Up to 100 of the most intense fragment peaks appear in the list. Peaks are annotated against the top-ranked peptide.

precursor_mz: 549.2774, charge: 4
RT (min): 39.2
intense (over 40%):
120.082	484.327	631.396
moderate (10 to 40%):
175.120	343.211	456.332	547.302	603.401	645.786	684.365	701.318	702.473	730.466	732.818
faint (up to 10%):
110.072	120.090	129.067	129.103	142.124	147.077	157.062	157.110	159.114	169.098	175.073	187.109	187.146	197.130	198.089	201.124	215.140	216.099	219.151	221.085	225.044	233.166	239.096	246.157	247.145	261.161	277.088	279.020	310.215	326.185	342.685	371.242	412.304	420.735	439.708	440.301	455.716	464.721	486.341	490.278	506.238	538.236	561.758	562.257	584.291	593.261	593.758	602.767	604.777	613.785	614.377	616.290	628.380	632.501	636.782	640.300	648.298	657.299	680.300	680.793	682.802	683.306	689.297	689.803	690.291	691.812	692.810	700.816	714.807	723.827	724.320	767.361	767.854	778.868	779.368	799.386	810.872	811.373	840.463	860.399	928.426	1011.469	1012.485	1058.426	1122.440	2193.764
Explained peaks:
- y1 +R, 175.12
- y2 +A, 246.16
- y3 +P, 343.21
- y4 +F, 490.28
- y5 +G, 547.30
- y6 +H, 684.37
- y6++, 342.69
- y7 +D, 799.39
- y8 +E, 928.43
- y8++, 464.72
- y9++ +M(ox), 538.24
- y11++ +SQ, 645.79
- y12++ +S, 689.30
- y13++ +S, 732.82
- b3 +RLT, 371.24
- b4 +L, 484.33
- b5 +F, 631.40
- b6 +V, 730.47
- y1-H2O, 157.11
- y3-NH3, 326.19
- y8-H2O++, 455.72
- y9-CH4SO, 1011.47
- y9-CH4SO++, 506.24
- y10-H2O++, 593.26
- y10-NH3++, 593.76
- y11-CH4SO++, 613.79
- y11-H2O++, 636.78
- y12-CH4SO++, 657.30
- y12-H2O++, 680.30
- y12-NH3++, 680.79
- y13-CH4SO++, 700.82
- b5-NH3, 614.38
- a4, 456.33
- a5, 603.40
- a6, 702.47
- internal-SS-CO, 147.08
- internal-SS-H2O, 157.06
- internal-VS-CO, 159.11
- internal-PA, 169.10
- internal-SS, 175.07
- internal-VS, 187.11
- internal-LT-CO, 187.15
- internal-LT-H2O, 197.13
- internal-SQ-H2O, 198.09
- internal-LT, 215.14
- internal-SQ, 216.10
- internal-FV-CO, 219.15
- internal-LF-CO, 233.17
- internal-FV, 247.15
- internal-LF, 261.16
- internal-M(ox)E, 277.09
- immonium H, 110.07
- immonium F, 120.08
- y12++ M+1, 689.80
- y13-CH4SO++ M+1, 701.32
Peptide: RLTLFVSSSQM(ox)EDHGFPAR
How sure: 0.99
Elemental formula: C95H148N28O30S
Theoretical neutral mass: 2193.0637 Da
Protein match: Uncharacterized protein C10orf55 (C10orf55, Q5SWW7)
Organism: Homo sapiens
Neutral mass: 2193.080 Da
Order taken from the database: R1-T3, S9-Q10

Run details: The sample was obtained from Homo sapiens. MS/MS fragmentation: HCD.